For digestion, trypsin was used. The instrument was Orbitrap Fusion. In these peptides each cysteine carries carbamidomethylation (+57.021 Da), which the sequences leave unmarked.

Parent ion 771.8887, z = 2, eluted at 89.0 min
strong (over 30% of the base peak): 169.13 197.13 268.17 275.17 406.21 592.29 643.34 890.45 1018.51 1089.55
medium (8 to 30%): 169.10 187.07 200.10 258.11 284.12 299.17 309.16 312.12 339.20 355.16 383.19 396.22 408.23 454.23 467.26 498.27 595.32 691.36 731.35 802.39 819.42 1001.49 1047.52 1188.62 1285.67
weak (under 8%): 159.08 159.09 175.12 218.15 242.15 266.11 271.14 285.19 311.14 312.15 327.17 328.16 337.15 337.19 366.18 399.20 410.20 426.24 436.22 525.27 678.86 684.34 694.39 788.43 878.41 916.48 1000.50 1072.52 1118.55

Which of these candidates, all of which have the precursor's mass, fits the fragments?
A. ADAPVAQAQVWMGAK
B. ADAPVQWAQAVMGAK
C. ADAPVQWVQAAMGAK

ADAPVAQAQVWMGAK, listed as A. Ion matches (b and y): 18 for A, 12 for B and 12 for C.

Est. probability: 0.99
Assignments:
m/z 1089.55: y10
m/z 169.13: int PV-CO
m/z 890.45: y8
m/z 592.29: y5
m/z 197.13: int PV
m/z 268.17: int APV
m/z 1018.51: y9
m/z 275.17: y3
m/z 406.21: y4
m/z 643.34: y12(2+)
m/z 187.07: b2
m/z 691.36: y6
m/z 355.16: b4
m/z 1188.62: y11
m/z 819.42: y7
m/z 258.11: b3
m/z 1285.67: y12
m/z 169.10: int AP
m/z 200.10: int AQ
m/z 1001.49: y9-NH3
m/z 454.23: b5
m/z 396.22: int PVAQ
m/z 284.12: int DAP
m/z 467.26: int PVAQA
m/z 339.20: int APVA
m/z 299.17: int VAQ
m/z 595.32: int PVAQAQ
m/z 802.39: y7-NH3
m/z 383.19: int DAPV
m/z 159.08: a2
m/z 1072.52: y10-NH3
m/z 436.22: b5-H2O
m/z 337.15: b4-H2O
m/z 218.15: y2
m/z 271.14: int AQA
m/z 328.16: int QAQ
m/z 525.27: b6
m/z 327.17: a4
m/z 159.09: W immonium
m/z 399.20: int AQAQ
m/z 678.86: y13(2+)